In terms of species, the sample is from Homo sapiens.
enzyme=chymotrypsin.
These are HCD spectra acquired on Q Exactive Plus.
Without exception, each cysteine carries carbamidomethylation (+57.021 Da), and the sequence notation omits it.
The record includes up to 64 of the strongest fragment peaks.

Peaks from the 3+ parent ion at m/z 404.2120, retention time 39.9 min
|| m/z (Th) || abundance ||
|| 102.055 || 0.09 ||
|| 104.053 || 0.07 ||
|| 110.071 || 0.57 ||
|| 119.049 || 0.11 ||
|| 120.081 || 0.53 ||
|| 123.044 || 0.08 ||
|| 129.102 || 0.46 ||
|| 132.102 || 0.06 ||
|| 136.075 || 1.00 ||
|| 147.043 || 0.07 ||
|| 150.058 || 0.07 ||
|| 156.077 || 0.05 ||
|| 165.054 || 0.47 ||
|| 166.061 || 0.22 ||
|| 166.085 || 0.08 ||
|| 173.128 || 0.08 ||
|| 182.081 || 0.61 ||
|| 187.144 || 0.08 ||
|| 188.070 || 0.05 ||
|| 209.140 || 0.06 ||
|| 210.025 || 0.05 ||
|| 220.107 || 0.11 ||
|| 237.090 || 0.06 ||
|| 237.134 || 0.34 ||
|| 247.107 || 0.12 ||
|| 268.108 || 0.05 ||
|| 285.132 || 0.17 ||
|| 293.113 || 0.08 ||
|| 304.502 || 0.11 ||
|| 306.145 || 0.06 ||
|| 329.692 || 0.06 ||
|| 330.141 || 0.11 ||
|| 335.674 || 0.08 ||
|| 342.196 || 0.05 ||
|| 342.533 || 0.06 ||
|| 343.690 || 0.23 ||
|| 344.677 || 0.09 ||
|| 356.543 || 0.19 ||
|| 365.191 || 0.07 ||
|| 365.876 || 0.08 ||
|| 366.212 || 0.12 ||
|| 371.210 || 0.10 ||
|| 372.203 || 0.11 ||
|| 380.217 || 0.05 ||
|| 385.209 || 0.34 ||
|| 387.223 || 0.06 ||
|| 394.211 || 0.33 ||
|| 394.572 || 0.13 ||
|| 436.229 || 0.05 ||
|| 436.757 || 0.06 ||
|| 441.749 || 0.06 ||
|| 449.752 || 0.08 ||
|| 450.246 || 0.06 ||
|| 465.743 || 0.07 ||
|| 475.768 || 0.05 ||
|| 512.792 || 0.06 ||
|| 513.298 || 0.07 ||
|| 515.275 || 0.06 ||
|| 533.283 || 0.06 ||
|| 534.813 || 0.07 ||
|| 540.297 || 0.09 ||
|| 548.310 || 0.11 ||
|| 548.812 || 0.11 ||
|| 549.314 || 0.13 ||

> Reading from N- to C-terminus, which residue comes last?
Tyrosine, symbol Y.

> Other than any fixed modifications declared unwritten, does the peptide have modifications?
Negative.

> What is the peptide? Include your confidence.
  VHQAIHTIEY - 0.99

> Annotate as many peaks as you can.
102.055 imm(E) | 110.071 imm(H) | 136.075 imm(Y) | 182.081 y1 | 209.140 a2 | 237.134 b2 | 293.113 y2-H2O | 343.690 b6²⁺ | 365.191 b3 | 385.209 b7-H2O²⁺ | 394.211 b7²⁺ | 436.229 b4 | 441.749 b8-H2O²⁺ | 450.246 internal-HQAI | 515.275 b9²⁺ | 549.314 b5

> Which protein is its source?
V-type proton ATPase 116 kDa subunit a 1 (ATP6V0A1, Q93050), residues 718 to 727 (not unique: other genes encoding it, 1).

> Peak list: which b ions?
b2, b3, b4, b5, b6, b7 and b9.

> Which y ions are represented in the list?
y1.